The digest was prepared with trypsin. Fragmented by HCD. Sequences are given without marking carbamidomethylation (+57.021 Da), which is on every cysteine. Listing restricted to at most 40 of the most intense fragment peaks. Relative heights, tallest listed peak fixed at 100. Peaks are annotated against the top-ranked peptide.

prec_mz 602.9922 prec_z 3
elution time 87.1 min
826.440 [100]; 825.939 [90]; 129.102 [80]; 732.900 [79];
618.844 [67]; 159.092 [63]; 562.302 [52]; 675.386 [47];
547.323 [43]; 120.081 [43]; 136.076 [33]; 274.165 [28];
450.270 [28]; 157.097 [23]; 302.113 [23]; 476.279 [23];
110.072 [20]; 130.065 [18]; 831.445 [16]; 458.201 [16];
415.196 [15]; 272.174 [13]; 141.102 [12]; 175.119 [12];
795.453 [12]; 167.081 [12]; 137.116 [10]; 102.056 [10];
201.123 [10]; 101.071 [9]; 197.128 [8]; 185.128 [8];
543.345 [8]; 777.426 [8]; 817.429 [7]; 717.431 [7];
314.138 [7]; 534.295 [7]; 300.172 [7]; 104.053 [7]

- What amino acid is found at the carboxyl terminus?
  The residue is arginine (R).

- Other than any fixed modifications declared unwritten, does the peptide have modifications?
  Yes. Reportable: carbamylation on the N-terminus.

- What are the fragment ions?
  175.119  y1 +R
795.453  y7
476.279  y8^2 +R
562.302  y10^2 +GD
618.844  y11^2 +L
675.386  y12^2 +I
732.900  y13^2 +D
825.939  y14^2 +W
157.097  b1 +(carb)-I
458.201  b3 +WD
817.429  y14-17^2
129.102  a1
201.123  int(SL)
302.113  int(WD)
415.196  int(WDI)
110.072  H immonium
159.092  W immonium
826.440  y14^2 13C

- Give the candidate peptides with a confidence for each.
  1) (carb)-IWDILGDRPSLVHSR | 99%

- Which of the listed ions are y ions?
  y1, y7, y8, y10, y11, y12, y13 and y14.